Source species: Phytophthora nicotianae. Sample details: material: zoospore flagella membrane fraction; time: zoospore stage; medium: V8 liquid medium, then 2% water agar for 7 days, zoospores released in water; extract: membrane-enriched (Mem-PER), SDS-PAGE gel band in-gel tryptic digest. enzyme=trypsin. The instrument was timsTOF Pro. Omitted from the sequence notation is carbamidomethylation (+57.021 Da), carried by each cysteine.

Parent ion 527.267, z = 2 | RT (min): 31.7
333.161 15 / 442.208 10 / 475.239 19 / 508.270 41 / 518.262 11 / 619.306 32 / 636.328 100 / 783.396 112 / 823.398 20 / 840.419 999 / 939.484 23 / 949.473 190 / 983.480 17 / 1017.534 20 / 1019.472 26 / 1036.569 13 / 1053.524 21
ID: NVGFQFWR
Conf.: 99%
Mods: none
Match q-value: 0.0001
Residues whose order the peaks leave open: F6-R8
Assigned peaks: {"y6": 840.419, "y5": 783.396, "y4": 636.328, "y3": 508.270, "y4-NH3": 619.306, "y7": 939.484, "p": 1053.524, "y6-NH3": 823.398, "p-H2O(2+)": 518.262}